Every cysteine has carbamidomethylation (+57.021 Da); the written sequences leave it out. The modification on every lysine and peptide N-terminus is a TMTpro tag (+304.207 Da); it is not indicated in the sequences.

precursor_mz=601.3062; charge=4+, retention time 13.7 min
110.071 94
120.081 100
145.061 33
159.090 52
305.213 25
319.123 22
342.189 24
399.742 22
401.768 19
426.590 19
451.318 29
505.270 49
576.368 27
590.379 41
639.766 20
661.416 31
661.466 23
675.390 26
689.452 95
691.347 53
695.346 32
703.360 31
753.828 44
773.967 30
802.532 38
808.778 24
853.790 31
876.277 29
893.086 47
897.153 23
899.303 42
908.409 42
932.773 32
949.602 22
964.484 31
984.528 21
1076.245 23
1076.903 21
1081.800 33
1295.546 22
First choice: GLTLLFASGDSGAGCWSVSGR
Confidence in the match: probable, 90%
Backbone bonds with an ion: 8 of 20
Protein: Tripeptidyl-peptidase 1 (TPP1, O14773)
Protein positions: 351-371
Neutral mass: 2401.196 Da
Residues the ladder does not order: G1-T3, A7-S8, G9-A13, G14-C15, S17-R21
Labelled peaks: imm(F) 120.081; b(4) 689.452; y(6) 691.347; imm(W) 159.090; y(5) 505.270; y(8) 908.409; b(5) 802.532; b(3) 576.368; intact tag 305.213; y(13) 1295.546; b(6) 949.602; y(13)-NH3++ 639.766

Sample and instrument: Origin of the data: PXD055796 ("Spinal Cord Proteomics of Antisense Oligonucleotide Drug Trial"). This one is from Homo sapiens. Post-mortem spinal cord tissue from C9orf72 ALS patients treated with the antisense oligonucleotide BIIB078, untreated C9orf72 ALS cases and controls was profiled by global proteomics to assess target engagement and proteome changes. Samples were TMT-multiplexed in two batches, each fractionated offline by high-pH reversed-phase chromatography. Recorded for this sample: run type: fraction series; material: spinal cord tissue; extract: high-pH reversed-phase peptide fraction; fraction: 28. Peptides were produced with trypsin as the protease. Acquisition details: instrument Orbitrap Astral, fragmentation HCD.